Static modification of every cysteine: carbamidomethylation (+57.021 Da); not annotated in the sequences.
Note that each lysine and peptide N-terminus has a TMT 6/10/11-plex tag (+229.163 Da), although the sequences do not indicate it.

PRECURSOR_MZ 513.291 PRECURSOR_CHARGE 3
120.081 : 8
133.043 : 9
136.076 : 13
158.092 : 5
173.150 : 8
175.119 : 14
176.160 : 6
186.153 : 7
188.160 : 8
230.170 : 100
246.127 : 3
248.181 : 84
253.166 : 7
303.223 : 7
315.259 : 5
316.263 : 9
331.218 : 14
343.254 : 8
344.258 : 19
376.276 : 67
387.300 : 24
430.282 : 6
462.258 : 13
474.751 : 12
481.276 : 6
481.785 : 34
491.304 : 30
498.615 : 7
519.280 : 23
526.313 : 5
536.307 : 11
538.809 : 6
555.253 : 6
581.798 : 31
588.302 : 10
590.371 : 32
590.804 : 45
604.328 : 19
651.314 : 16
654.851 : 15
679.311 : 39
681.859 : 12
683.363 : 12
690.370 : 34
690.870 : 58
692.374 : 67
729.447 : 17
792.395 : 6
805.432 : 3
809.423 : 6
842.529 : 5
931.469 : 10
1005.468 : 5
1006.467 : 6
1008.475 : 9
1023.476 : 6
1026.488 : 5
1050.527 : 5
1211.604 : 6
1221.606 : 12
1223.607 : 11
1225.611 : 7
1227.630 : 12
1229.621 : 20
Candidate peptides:
1. TMGCIRVDK, confident
Mods: only the fixed ones
Formula: C59[13C]8H118N16[15N]2O18S2
Monoisotopic mass: 1536.8522 Da
Bond coverage: 8 of 8
Observed mass: 1536.851 Da
Order not fixed by the main ion series: none
Fragment assignments: immonium C(cam) (133.04) | tag ion (230.17) | a1 (303.22) | b1 (331.22) | y1 (376.28) | y5^2 (430.28) | b2 (462.26) | b6^2 (474.75) | y2 (491.30) | b3 (519.28) | y7^2 (538.81) | b8^2 (581.80) | y3 (590.37) | y8^2 (604.33) | a4 (651.31) | b4 (679.31) | y4-NH3 (729.45) | b5 (792.40) | y5-NH3 (842.53) | b6-NH3 (931.47)

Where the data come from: This sample is of Homo sapiens origin. Recorded for this sample: material: lung tissue; clinical group: never-smoker lung adenocarcinoma without EGFR or ALK alteration; extract: tryptic peptides, high-pH reversed-phase fraction, global proteome; fraction: 10. Proteins were cut into peptides with trypsin. For these measurements the instrument was Q Exactive and fragmentation was done by HCD.